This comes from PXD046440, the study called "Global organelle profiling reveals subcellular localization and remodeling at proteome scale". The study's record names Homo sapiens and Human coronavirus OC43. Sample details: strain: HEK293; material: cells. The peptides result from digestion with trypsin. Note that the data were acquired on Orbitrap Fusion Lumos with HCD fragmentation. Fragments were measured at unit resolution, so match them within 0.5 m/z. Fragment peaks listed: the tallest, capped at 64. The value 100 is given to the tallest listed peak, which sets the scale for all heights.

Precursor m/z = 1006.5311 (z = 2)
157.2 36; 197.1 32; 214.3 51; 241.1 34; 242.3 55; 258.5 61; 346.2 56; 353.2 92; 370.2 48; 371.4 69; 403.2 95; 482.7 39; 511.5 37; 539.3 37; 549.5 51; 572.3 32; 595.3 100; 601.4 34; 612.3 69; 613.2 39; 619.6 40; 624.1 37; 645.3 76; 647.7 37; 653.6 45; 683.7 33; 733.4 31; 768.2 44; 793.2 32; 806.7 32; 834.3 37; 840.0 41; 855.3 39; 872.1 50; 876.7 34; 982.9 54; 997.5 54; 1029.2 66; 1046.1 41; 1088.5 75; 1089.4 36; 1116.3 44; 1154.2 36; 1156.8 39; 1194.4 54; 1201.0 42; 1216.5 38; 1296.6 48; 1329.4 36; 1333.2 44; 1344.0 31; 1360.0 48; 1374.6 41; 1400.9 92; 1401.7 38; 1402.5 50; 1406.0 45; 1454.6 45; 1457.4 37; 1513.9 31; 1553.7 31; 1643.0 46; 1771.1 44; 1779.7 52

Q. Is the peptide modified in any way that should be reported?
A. No, none.

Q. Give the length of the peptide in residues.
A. A total of 18 residues.

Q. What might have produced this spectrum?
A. QLQELALQSEQVLEGAQK (confidence 0.98)

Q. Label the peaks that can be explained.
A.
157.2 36 unknown; 197.1 32 unknown; 214.3 51 a2; 241.1 34 unknown; 242.3 55 b2; 258.5 61 unknown; 346.2 56 y3; 353.2 92 b3-NH3; 370.2 48 b3; 371.4 69 unknown; 403.2 95 y4; 482.7 39 unknown; 511.5 37 unknown; 539.3 37 unknown; 549.5 51 unknown; 572.3 32 unknown; 595.3 100 b5-NH3; 601.4 34 unknown; 612.3 69 b5; 613.2 39 unknown; 619.6 40 unknown; 624.1 37 unknown; 645.3 76 y6; 647.7 37 unknown; 653.6 45 unknown; 683.7 33 unknown; 733.4 31 unknown; 768.2 44 unknown; 793.2 32 unknown; 806.7 32 unknown; 834.3 37 unknown; 840.0 41 unknown; 855.3 39 unknown; 872.1 50 unknown; 876.7 34 unknown; 982.9 54 unknown; 997.5 54 prec-H2O²⁺; 1029.2 66 unknown; 1046.1 41 unknown; 1088.5 75 y10; 1089.4 36 y10+i; 1116.3 44 unknown; 1154.2 36 unknown; 1156.8 39 unknown; 1194.4 54 unknown; 1201.0 42 unknown; 1216.5 38 y11; 1296.6 48 unknown; 1329.4 36 unknown; 1333.2 44 unknown; 1344.0 31 unknown; 1360.0 48 unknown; 1374.6 41 unknown; 1400.9 92 y13; 1401.7 38 unknown; 1402.5 50 unknown; 1406.0 45 unknown; 1454.6 45 unknown; 1457.4 37 unknown; 1513.9 31 y14; 1553.7 31 unknown; 1643.0 46 y15; 1771.1 44 y16; 1779.7 52 unknown

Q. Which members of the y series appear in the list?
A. y3, y4, y6, y10, y11, y13, y14, y15 and y16.

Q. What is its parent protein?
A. Centlein (CNTLN, Q9NXG0, Homo sapiens), residues 1251 to 1268.

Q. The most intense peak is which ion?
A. The annotation at m/z 595.3 is b5-NH3, which stands for the first 5 residues (QLQEL), charge 1+ after loss of ammonia.

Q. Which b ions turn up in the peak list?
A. b2, b3 and b5.